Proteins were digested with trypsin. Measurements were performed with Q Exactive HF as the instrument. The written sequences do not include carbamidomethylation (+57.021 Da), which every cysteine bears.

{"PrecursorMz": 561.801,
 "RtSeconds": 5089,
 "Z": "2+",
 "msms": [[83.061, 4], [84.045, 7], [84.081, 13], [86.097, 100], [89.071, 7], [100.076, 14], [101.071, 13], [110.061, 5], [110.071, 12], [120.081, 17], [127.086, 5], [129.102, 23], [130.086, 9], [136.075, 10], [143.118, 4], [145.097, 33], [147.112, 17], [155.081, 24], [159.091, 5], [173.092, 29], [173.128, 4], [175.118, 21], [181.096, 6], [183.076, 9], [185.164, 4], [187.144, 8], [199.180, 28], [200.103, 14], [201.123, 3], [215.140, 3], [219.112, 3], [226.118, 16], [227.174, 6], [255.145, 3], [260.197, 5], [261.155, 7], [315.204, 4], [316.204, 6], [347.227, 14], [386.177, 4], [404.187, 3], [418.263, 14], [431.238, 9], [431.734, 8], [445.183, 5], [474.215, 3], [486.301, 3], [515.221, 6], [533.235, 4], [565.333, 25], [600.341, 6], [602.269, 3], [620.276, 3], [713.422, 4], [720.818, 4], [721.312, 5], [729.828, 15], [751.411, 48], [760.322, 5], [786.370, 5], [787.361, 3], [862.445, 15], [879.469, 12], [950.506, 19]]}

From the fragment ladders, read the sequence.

The precursor m/z of 561.801 at charge 2+ translates to a neutral mass of 1121.587 Da.

y series read C-terminus first; origin at water plus a proton (19.018):
y1 147.112: +128.094 = K
y2 260.197: +113.085 = L/I
y3 347.227: +87.030 = S
y4 418.263: +71.036 = A
y5 565.333: +147.070 = F
y6 751.411: +186.078 = W
y7 879.469: +128.058 = Q
y8 950.506: +71.037 = A
How far from the last y ion to MH+? 172.09 = a gap that may be A + T (this step gives no order)

Putting the steps together: <gap 172.09>AQWFASLK. This is not a full sequence. L stands for leucine or isoleucine, which have the same mass.

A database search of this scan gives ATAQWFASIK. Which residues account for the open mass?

AT accounts for the 172.09 gap (calc. 172.085).
Calculated mass 1121.587 Da; observed 1121.587 Da.

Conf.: 99%
Matched peaks: y1 = 147.11; y2 = 260.20; y3 = 347.23; y4 = 418.26; y5 = 565.33; y6 = 751.41; y7 = 879.47; y8 = 950.51; b2 = 173.09; y1-18 = 129.10; y1-17 = 130.09; y7-17 = 862.45; b2-18 = 155.08; b3-18 = 226.12; a2 = 145.10; int(SI-28) = 173.13; int(AQ) = 200.10; int(SI) = 201.12; int(FA) = 219.11; int(AQW) = 386.18; Q-17 immonium = 84.05; K-17 immonium = 84.08; L/I immonium = 86.10; Q immonium = 101.07; F immonium = 120.08; W immonium = 159.09